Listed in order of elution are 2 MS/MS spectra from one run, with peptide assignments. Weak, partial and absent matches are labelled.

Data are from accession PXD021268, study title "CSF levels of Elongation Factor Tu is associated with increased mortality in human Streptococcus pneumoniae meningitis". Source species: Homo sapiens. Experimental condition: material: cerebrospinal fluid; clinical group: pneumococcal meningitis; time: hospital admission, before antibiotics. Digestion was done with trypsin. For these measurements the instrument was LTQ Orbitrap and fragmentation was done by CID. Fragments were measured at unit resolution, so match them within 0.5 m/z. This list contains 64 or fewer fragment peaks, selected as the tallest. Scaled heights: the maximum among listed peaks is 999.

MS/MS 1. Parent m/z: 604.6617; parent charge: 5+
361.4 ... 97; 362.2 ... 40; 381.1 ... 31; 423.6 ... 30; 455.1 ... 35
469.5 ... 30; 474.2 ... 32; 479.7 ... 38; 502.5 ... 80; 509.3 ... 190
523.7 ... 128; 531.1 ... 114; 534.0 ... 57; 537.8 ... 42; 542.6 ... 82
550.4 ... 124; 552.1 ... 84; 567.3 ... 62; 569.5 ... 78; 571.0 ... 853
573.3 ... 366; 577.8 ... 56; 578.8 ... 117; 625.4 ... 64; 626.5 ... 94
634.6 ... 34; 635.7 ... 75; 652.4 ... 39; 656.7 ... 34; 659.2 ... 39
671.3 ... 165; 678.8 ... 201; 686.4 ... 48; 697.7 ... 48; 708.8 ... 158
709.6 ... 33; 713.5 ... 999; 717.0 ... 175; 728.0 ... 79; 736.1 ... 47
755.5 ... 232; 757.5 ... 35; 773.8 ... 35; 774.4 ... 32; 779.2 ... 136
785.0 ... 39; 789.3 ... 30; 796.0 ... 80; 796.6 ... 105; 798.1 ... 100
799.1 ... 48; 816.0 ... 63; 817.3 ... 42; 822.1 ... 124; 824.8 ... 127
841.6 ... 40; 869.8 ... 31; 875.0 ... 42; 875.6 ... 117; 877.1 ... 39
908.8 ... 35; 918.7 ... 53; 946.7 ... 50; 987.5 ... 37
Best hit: (cam)-LPEC(cam)EADDGC(cam)PKPPEIAHGYVEHSVR, 45%; alternatively LPEC(cam)E(cam)ADDGC(cam)PKPPEIAHGYVEHSVR, 10%; alternatively LPE(cam)C(cam)EADDGC(cam)PKPPEIAHGYVEHSVR, 10%
The doubt is over which residue is modified.
Measured neutral mass: 3018.272 Da
Labelled peaks for the first candidate: 361.4 -> y3; 531.1 -> y14(3+); 717.0 -> y19(3+); 796.0 -> y14(2+); 822.1 -> y22(3+); 987.5 -> b8

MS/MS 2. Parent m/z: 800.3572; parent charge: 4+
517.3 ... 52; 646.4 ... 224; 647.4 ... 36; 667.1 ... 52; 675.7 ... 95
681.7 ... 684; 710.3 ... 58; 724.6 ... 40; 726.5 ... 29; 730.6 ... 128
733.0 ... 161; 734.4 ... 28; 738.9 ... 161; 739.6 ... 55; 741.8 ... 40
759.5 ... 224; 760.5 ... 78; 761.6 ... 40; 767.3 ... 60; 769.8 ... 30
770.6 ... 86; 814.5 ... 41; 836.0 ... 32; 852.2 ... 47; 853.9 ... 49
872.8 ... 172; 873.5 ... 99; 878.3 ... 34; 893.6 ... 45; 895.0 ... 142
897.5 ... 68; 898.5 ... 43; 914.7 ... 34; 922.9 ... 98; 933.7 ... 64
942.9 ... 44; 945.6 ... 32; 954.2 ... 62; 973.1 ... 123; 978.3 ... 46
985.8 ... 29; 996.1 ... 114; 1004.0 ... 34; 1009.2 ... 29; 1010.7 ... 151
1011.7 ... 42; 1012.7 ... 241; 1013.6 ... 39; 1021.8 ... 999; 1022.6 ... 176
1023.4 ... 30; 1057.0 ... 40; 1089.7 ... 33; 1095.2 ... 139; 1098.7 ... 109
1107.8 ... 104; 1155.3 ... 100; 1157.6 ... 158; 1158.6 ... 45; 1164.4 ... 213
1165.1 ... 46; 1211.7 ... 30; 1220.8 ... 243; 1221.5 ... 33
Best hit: not identified
Measured neutral mass: 3197.400 Da